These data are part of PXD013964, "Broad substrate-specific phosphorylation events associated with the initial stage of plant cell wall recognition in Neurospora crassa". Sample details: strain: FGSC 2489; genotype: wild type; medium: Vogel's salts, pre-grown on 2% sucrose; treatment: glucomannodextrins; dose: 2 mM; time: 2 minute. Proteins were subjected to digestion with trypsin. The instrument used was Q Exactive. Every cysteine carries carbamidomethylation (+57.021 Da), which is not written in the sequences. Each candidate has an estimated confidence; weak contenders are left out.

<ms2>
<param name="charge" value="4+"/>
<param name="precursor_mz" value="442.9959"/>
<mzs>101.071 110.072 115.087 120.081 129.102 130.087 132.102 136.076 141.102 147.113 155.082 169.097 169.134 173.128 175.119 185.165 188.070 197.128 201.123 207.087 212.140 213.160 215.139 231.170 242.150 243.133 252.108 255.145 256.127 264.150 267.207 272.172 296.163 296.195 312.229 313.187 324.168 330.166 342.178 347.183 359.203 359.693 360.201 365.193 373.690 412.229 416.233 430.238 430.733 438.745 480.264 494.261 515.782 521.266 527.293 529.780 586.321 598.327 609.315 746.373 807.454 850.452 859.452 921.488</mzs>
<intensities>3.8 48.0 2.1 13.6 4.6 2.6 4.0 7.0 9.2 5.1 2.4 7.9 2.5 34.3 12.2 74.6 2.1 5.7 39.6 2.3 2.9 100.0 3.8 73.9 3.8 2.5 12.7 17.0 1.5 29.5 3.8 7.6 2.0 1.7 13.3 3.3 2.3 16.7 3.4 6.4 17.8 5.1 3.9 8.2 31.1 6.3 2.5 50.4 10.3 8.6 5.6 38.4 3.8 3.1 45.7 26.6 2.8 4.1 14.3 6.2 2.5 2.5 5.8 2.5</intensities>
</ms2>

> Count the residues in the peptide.
Residues: 16.

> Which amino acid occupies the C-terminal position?
Residue: arginine (R).

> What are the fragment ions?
{"175.12": "y1 +R", "272.17": "y2 +P", "359.20": "y3 +S", "430.24": "y4 +A", "527.29": "y5 +P", "264.15": "y5++", "598.33": "y6 +A", "252.11": "b2 +HN", "365.19": "b3 +L", "609.32": "b5 +PF", "746.37": "b6 +H", "373.69": "b6++", "859.45": "b7 +L", "494.26": "b8++ +Q", "529.78": "b9++ +A", "586.32": "b10++ +L", "255.15": "y2-NH3", "342.18": "y3-NH3", "412.23": "y4-H2O", "807.45": "y15-H2O++", "347.18": "b3-H2O", "521.27": "b9-NH3++", "141.10": "int AP-CO", "169.10": "int AP", "242.15": "int LQ", "256.13": "int PAS", "313.19": "int LQA", "101.07": "immonium Q", "110.07": "immonium H", "120.08": "immonium F"}

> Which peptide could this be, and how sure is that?
HNLPFHLQALAPASPR
Probability correct: 0.99

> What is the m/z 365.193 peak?
You are looking at b3 at m/z 365.193, which corresponds to the first 3 residues (HNL), charge 1+.

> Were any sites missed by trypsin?
No, none.